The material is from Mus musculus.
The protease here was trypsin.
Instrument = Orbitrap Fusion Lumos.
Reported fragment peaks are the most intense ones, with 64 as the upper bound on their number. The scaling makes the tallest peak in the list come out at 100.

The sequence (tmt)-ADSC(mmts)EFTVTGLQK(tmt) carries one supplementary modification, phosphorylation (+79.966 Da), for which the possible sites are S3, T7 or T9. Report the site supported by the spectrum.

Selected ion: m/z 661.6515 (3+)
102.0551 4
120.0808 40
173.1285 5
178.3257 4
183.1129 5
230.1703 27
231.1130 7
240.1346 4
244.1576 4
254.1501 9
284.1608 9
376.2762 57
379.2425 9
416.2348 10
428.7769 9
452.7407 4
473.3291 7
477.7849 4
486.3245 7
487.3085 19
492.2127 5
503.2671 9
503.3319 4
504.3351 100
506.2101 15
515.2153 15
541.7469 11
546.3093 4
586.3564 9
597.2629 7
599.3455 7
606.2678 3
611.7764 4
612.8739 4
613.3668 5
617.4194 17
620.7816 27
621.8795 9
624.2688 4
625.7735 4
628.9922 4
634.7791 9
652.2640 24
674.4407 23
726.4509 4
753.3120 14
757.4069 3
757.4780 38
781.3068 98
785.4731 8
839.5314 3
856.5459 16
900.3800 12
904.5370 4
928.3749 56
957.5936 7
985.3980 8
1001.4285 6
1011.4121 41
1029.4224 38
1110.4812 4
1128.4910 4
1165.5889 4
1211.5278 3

It is on T9, making the peptide (tmt)-ADSC(mmts)EFTVT(ph)GLQK(tmt). The evidence from b7 at 1029.4224 and b8 at 1128.4910 fits T9 and not T7. The observation of b5 at 781.3068, b6 at 928.3749 and b7 at 1029.4224 is consistent with T9 and inconsistent with S3.

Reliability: 99%
Annotation: y2 = 504.3351, b5 = 781.3068, y1 = 376.2762, b6 = 928.3749, b7-H2O = 1011.4121, imm(F) = 120.0808, y5-H3PO4 = 757.4780, b7 = 1029.4224, whole tag = 230.1703, b4 = 652.2640, y4 = 674.4407, y2-NH3 = 487.3085, y3 = 617.4194, y6-H3PO4 = 856.5459, a5 = 753.3120, a6 = 900.3800, b2 = 416.2348, y6-H3PO4^2 = 428.7769, b3 = 503.2671, y5-H3PO4^2 = 379.2425, y2-H2O = 486.3245, y7-H3PO4 = 957.5936, a7 = 1001.4285, b8 = 1128.4910, y2-NH3^2 = 244.1576, b8-H2O = 1110.4812, a4 = 624.2688, imm(E) = 102.0551, precursor-H3PO4^3 = 628.9922, b9-H3PO4 = 1211.5278